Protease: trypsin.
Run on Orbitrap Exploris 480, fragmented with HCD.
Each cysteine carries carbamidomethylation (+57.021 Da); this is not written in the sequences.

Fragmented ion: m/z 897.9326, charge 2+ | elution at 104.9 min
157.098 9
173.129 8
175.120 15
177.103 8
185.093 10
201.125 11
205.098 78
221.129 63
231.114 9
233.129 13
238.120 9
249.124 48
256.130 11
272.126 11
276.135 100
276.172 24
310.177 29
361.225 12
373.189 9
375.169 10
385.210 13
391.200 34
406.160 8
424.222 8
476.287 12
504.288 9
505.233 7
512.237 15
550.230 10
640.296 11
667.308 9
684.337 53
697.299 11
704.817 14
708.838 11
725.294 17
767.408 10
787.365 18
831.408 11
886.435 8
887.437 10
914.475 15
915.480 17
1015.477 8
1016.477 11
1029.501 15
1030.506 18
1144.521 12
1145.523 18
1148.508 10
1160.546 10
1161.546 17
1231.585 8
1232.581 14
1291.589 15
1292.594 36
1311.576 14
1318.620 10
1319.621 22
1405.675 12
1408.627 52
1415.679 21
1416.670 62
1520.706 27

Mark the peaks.
b2 = 276.17 | y2 = 310.18 | b3-18 = 373.19 | b3 = 391.20 | a4 = 476.29 | b4 = 504.29 | y4 = 512.24 | y5 = 640.30 | y6 = 787.37 | y7 = 886.44 | y8 = 1015.48 | y8 iso1 = 1016.48 | y9 = 1144.52 | y10 = 1291.59

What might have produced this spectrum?
FKDIFEEVFQSDYK - confident

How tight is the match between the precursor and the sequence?
Calculated m/z 897.9329 implies an error of -0.3 ppm.

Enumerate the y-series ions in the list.
y2, y4, y5, y6, y7, y8, y9 and y10.

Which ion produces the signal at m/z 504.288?
Identity of m/z 504.288: b4 - the first 4 residues (FKDI), charge 1+.

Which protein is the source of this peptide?
Isocitrate dehydrogenase [NADP] (100101164, Q1HQ47), residues 246 to 259; number of other genes with the same peptide: 1.